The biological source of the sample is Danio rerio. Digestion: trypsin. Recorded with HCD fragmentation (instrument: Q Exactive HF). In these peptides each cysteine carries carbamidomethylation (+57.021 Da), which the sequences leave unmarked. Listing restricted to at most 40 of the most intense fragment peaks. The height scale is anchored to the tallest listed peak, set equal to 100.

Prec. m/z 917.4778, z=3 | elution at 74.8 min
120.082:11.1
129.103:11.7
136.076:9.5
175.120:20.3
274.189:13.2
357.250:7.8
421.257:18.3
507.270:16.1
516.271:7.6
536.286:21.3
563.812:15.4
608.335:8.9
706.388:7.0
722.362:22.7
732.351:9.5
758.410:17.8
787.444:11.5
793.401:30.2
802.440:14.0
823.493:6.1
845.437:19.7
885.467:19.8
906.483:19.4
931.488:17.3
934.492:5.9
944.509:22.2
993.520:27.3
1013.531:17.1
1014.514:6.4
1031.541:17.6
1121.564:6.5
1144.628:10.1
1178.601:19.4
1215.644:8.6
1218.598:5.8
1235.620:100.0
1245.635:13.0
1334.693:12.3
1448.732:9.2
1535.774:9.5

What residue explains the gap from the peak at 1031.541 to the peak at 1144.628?
A gap of 113.087 fits leucine or isoleucine (L/I), residue mass 113.084.

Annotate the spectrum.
{"120.082": "immonium F", "175.120": "y1+", "274.189": "y2+", "421.257": "y3+", "507.270": "b10-H2O++", "516.271": "b10++", "536.286": "y4+", "563.812": "b11-H2O++", "608.335": "b12++", "722.362": "y5+", "732.351": "b7+", "758.410": "b15++", "793.401": "y6+", "845.437": "b8+", "906.483": "y7+", "944.509": "b9+", "993.520": "y8+", "1013.531": "b10-H2O+", "1014.514": "b10-NH3+", "1031.541": "b10+", "1121.564": "y9+", "1144.628": "b11+", "1178.601": "y10+", "1215.644": "b12+", "1218.598": "y11-NH3+", "1235.620": "y11+", "1334.693": "y12+", "1448.732": "y13+", "1535.774": "y14+"}

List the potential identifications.
KQDATSTIVSIASNVGGQSLAWDFVR
Confidence: very strong

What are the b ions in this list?
b7, b8, b9, b10, b11, b12 and b15.

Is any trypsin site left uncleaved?
Cleavage did not occur after K1; the total is 1.

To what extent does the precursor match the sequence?
The mass error is +2.9 ppm, as the calculated m/z is 917.4751.

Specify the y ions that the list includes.
y1, y2, y3, y4, y5, y6, y7, y8, y9, y10, y11, y12, y13 and y14.